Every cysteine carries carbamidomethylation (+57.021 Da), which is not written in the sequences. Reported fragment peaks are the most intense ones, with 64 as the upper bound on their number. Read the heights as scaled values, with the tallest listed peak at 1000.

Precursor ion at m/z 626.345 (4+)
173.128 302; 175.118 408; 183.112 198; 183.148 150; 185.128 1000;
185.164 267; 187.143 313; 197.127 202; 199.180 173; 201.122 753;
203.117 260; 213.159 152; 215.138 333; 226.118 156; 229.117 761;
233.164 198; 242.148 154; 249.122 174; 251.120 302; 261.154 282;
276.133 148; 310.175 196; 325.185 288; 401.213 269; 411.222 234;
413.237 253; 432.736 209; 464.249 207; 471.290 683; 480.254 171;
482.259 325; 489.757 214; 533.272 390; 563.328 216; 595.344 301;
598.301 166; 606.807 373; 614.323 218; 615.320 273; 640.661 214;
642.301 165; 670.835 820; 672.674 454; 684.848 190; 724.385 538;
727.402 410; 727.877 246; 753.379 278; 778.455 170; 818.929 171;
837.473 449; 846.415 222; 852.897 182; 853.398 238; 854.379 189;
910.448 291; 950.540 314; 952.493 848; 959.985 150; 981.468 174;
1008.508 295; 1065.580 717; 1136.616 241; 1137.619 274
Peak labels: y2 (261.154), y4 (471.290), y7 (778.455), y9 (950.540), y19++ (1065.580), b4++ (251.120), b5 (614.323), b6 (727.402), b7++ (432.736), b8++ (489.757), b9++ (533.272), b10++ (606.807), b11++ (670.835), b17++ (959.985), b14-NH3++ (818.929), internal-PLN (325.185)
Assignment: DRTQLIHNSFQLVTAGHLPLNK
Estimated probability: 99%
Also possible: none found
Mods: none
Elemental formula: C111H180N34O32
Monoisotopic mass: 2501.3503 Da
Intensity explained: 29%
Protein's organism: Sparus aurata

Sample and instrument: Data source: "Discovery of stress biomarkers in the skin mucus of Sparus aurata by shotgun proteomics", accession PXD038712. Derived from Sparus aurata. The sample: material: skin mucus; treatment: hypoxia. The protease used was trypsin. Instrument: Q Exactive.